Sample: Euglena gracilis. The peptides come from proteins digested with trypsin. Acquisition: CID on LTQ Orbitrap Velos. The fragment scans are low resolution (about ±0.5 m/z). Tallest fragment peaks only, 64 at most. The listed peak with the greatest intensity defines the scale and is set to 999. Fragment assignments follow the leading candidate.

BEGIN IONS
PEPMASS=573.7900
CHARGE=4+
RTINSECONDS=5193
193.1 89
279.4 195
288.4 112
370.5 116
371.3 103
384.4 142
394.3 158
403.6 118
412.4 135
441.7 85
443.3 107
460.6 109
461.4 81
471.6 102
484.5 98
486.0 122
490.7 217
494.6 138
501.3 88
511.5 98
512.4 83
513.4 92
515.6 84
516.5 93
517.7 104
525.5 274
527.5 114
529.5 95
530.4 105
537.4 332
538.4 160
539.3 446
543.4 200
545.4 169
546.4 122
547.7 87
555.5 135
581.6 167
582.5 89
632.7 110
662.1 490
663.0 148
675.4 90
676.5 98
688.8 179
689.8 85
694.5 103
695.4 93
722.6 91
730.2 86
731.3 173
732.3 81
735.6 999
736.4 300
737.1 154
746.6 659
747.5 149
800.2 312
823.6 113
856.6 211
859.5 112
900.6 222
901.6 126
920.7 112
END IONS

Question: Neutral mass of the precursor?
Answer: First m/z − 1.00728, then × 4: 2291.131 Da.

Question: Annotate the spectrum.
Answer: 525.5 is y(9)²⁺, 662.1 is y(11)²⁺, 735.6 is y(12)²⁺, 800.2 is y(13)²⁺, 856.6 is y(14)²⁺, 694.5 is b(6), 412.4 is b(7)²⁺, 486.0 is b(8)²⁺, 539.3 is y(5)-H2O, 920.7 is y(15)²⁺ or y(8)

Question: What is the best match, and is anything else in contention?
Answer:
1) TTHIQLEFC[Carbamidomethyl]IETFDPNAKK - 99%

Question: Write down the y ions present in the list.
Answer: y9, y11, y12, y13 and y14.